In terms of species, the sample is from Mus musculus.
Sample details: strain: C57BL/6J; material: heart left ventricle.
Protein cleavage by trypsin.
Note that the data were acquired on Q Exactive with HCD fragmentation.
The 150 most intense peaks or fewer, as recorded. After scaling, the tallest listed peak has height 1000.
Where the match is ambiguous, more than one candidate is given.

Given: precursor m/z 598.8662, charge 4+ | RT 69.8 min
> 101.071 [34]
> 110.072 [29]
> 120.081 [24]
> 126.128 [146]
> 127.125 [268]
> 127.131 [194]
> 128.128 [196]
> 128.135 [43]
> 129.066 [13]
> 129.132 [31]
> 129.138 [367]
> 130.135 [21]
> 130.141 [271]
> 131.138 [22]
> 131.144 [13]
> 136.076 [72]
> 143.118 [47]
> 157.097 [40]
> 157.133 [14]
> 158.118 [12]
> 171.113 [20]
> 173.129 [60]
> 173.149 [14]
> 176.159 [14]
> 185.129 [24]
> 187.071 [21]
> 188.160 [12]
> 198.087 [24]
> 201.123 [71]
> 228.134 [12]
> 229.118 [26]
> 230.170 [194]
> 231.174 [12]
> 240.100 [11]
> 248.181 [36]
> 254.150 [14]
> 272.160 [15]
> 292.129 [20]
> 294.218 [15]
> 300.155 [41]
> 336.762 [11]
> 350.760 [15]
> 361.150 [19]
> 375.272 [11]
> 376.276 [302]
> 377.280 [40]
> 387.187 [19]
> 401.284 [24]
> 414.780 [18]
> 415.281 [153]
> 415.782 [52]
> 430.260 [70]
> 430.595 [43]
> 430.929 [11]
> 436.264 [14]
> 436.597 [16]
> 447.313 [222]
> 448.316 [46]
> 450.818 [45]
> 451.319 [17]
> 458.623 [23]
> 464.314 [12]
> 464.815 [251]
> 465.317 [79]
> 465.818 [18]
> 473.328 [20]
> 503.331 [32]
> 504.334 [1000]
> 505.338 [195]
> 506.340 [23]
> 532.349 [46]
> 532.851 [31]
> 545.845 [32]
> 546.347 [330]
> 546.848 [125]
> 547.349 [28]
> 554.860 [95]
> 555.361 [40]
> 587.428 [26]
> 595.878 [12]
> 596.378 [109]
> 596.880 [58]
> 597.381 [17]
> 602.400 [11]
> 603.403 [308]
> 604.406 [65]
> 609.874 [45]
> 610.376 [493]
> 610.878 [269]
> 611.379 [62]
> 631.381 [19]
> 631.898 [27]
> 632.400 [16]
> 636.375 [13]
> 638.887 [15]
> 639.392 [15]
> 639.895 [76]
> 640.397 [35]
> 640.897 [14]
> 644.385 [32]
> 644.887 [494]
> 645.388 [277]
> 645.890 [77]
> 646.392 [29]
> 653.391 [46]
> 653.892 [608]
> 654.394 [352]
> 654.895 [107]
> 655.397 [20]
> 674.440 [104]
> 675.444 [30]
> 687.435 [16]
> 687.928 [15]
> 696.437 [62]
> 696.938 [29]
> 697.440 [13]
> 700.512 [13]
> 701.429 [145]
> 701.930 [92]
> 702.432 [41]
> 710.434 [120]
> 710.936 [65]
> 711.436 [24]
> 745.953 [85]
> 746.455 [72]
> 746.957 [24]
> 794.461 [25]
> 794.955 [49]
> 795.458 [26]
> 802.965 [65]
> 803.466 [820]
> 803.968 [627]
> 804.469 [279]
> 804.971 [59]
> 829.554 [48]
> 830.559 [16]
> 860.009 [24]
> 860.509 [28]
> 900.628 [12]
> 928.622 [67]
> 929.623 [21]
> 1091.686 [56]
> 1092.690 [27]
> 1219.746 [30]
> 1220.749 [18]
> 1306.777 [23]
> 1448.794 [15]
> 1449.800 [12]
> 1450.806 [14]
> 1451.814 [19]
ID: [TMT6plex]-K[TMT6plex]LEVYQSIADLAVGAK[TMT6plex] (0.99)
Theoretical neutral mass: 2391.4346 Da
Precursor mass error: +0.5 ppm
From protein: Myosin-binding protein C, cardiac-type (Mybpc3, O70468)
Residues: 540-555
Order taken from the database: none
Assigned peaks: 101.07 Imm-Q, 126.13 tag reporter, 127.13 tag reporter, 127.13 tag reporter, 128.13 tag reporter, 128.14 tag reporter, 129.07 int. GA, 129.13 tag reporter, 129.14 tag reporter, 130.14 tag reporter, 130.14 tag reporter, 131.14 tag reporter, 131.14 tag reporter, 136.08 Imm-Y, 143.12 int. AV-CO, 157.10 int. VG, 157.13 int. IA-CO, 171.11 int. AV, 173.13 int. SI-CO, 185.13 int. IA, 187.07 int. AD, 201.12 int. SI, 228.13 int. AVG, 229.12 int. EV, 230.17 tag ion, 231.17 tag ion iso1, 254.15 int. SIA-H2O, 272.16 int. SIA, 292.13 int. YQ, 294.22 b(1)^2+, 300.16 int. IAD, 350.76 b(2)^2+, 376.28 y(1), 377.28 y(1) iso1, 387.19 int. SIAD, 415.28 b(3)^2+, 415.78 b(3)^2+ iso1, 447.31 y(2), 448.32 y(2) iso1, 464.82 b(4)^2+, 465.32 b(4)^2+ iso1, 465.82 b(4)^2+ iso2, 504.33 y(3), 505.34 y(3) iso1, 506.34 y(3) iso2, 546.35 b(5)^2+, 546.85 b(5)^2+ iso1, 547.35 b(5)^2+ iso2, 587.43 b(1), 603.40 y(4), 604.41 y(4) iso1, 610.38 b(6)^2+, 610.88 b(6)^2+ iso1, 611.38 b(6)^2+ iso2, 644.89 b(7)-H2O^2+, 645.39 b(7)-H2O^2+ iso1, 645.89 b(7)-H2O^2+ iso2, 646.39 b(7)-H2O^2+ iso3, 653.89 b(7)^2+, 654.39 b(7)^2+ iso1, 654.90 b(7)^2+ iso2, 655.40 b(7)^2+ iso3, 674.44 y(5), 675.44 y(5) iso1, 700.51 b(2), 701.43 b(8)-H2O^2+, 701.93 b(8)-H2O^2+ iso1, 702.43 b(8)-H2O^2+ iso2, 710.43 b(8)^2+, 710.94 b(8)^2+ iso1, 711.44 b(8)^2+ iso2, 745.95 b(9)^2+, 746.46 b(9)^2+ iso1, 746.96 b(9)^2+ iso2, 794.46 b(10)-H2O^2+, 794.96 b(10)-NH3^2+, 795.46 b(10)-NH3^2+ iso1, 803.47 b(10)^2+, 803.97 b(10)^2+ iso1, 804.47 b(10)^2+ iso2, 804.97 b(10)^2+ iso3, 829.55 b(3), 830.56 b(3) iso1, 860.01 b(11)^2+, 860.51 b(11)^2+ iso1, 900.63 a(4), 928.62 b(4), 929.62 b(4) iso1, 1091.69 b(5), 1092.69 b(5) iso1, 1219.75 b(6), 1220.75 b(6) iso1, 1306.78 b(7)